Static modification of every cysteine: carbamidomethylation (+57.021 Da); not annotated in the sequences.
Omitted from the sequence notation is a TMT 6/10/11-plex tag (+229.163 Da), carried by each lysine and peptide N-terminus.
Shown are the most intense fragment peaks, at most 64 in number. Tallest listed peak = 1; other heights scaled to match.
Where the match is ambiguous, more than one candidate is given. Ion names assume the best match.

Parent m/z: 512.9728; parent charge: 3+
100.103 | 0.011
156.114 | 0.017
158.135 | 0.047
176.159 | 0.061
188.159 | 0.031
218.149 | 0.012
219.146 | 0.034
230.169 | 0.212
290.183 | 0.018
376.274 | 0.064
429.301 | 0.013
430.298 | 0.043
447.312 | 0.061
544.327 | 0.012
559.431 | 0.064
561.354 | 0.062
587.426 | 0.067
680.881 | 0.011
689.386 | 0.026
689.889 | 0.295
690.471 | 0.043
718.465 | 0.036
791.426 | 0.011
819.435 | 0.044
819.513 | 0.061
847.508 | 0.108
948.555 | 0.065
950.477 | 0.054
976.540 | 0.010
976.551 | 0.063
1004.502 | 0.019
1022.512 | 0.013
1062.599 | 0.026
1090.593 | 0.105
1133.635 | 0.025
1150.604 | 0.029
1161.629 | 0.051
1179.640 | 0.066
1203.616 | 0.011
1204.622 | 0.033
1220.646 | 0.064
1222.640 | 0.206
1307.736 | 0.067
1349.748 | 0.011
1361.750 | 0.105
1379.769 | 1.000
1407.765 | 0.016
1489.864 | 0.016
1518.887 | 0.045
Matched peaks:
m/z 230.169: tag ion
m/z 376.274: y1
m/z 429.301: y2-H2O
m/z 447.312: y2
m/z 544.327: y3-NH3
m/z 559.431: a1
m/z 561.354: y3
m/z 587.426: b1
m/z 690.471: a2
m/z 718.465: b2
m/z 819.435: y5
m/z 819.513: a3
m/z 847.508: b3
m/z 948.555: a4
m/z 950.477: y6
m/z 976.551: b4
m/z 1062.599: a5
m/z 1090.593: b5
m/z 1133.635: a6
m/z 1161.629: b6
Candidate: KMEENAK
P(correct): 99%
Runners-up: none
PTMs: only the fixed ones
Formula: C58[13C]12H120N13[15N]3O19S
Calculated monoisotopic mass: 1535.8950 Da
Mass error: +1.0 ppm
Intensity explained: 35%
Bonds covered: 6 of 6
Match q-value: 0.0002
Species: Nematostella vectensis
Neutral mass: 1535.897 Da

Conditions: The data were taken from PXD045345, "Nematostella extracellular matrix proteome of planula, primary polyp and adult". Organism(s): Nematostella vectensis. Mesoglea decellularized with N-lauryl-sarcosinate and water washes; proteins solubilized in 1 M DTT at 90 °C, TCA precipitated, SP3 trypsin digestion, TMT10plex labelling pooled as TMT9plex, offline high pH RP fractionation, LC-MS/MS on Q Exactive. The protease here was trypsin. The instrument used was Q Exactive.